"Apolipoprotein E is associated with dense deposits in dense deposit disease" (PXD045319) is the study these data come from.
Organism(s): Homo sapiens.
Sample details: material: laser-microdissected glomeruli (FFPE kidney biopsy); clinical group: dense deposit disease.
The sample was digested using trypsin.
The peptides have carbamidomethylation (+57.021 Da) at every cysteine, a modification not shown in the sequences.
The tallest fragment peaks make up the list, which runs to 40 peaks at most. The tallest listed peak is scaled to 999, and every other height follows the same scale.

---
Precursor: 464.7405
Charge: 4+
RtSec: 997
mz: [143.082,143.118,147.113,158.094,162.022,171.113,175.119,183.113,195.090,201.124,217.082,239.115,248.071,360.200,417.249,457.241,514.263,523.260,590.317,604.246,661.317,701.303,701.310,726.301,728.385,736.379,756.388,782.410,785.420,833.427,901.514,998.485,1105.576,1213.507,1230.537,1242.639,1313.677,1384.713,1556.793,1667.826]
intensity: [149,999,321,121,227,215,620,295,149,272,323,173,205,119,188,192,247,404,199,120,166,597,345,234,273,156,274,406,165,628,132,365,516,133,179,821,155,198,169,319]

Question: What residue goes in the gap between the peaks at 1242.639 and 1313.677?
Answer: Observed 71.038, residue mass 71.037, matched to alanine (A).

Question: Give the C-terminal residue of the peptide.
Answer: Arginine, R.

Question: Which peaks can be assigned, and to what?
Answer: y1 = 175.119, y3 = 360.200, y4 = 523.260, y6 = 736.379, y7 = 833.427, y10 = 1105.576, y11 = 1242.639, y12 = 1313.677, y13 = 1384.713, y14²⁺ = 728.385, y15 = 1556.793, b2 = 171.113, y1-NH3 = 158.094, y16-H2O = 1667.826, a2 = 143.118, int. AA = 143.082, int. HG = 195.090

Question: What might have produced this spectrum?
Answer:
#1 AVETAAAHGSKPNVYANR	0.99

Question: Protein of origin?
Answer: Protein-glutamine gamma-glutamyltransferase K (TGM1, P22735), residues 556 to 573.

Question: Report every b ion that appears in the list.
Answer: b2.

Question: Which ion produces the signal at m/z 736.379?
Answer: m/z 736.379 is assigned as y6, that is, the last 6 residues (NVYANR), charge 1+.